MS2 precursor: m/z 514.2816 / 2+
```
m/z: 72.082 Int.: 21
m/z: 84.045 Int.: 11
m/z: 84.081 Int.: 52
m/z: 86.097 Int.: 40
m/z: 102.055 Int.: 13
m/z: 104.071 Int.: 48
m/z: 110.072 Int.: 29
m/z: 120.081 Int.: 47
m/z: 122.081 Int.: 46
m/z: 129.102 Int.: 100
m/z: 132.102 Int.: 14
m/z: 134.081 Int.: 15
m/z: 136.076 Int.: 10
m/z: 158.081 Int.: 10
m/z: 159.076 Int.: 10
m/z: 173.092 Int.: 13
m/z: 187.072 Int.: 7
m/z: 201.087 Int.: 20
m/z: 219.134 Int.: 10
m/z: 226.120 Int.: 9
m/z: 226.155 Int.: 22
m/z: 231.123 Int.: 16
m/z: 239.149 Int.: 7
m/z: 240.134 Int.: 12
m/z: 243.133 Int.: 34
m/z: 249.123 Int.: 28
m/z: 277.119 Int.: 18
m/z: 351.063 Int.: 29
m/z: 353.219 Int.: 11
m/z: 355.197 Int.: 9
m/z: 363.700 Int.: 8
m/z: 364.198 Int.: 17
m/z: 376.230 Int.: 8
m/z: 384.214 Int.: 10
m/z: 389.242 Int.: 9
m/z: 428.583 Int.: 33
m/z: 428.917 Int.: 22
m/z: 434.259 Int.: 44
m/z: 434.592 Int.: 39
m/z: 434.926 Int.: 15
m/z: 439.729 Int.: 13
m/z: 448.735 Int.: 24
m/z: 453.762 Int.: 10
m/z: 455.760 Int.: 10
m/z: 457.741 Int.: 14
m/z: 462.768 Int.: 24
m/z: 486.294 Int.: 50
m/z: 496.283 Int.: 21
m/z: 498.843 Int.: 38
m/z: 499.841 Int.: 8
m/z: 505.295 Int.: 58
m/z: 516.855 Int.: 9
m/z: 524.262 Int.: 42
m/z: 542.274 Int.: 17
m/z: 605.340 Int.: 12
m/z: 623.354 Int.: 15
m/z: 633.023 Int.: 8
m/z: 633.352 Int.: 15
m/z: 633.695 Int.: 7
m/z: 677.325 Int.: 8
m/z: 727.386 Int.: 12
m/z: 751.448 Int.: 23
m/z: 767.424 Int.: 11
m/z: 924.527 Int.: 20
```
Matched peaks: {"132.102": "y1 +L", "389.242": "y3 +KE", "486.294": "y4 +P", "623.354": "y5 +H", "751.448": "y6 +K", "376.230": "y6++", "277.119": "b2 +FE", "542.274": "b4 +KH", "767.424": "b6 +PK", "384.214": "b6++", "448.735": "b7++ +E", "243.133": "y2-H2O", "605.340": "y5-H2O", "524.262": "b4-H2O", "439.729": "b7-H2O++", "249.123": "a2", "355.197": "internal PKE", "84.045": "imm E-H2O", "84.081": "imm K-NH3", "86.097": "imm L/I", "102.055": "imm E", "110.072": "imm H", "120.081": "imm F"}
Peptide: FEKHPKEL, near certain, 99%
Modifications: none; Precursor error: -1.2 ppm; Cleavages seen: 6 of 7; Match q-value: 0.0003; Protein match: Large ribosomal subunit protein mL51 (MRPL51, Q4U2R6); Protein's organism: Homo sapiens; Observed mass: 1026.549 Da; Order not fixed by the main ion series: F1-E2

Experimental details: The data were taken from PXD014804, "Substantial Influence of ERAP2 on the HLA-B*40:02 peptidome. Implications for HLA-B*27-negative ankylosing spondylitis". The sample under study is from Homo sapiens. The sample: strain: HMy2.C1R transfected with HLA-B*40:02; material: B lymphoblastoid cells; extract: HLA class I-bound peptides (W6/32 immunoaffinity, acid elution). Prep note: protease digestion skipped. The mass spectrometer used was Q Exactive, with HCD as the fragmentation method.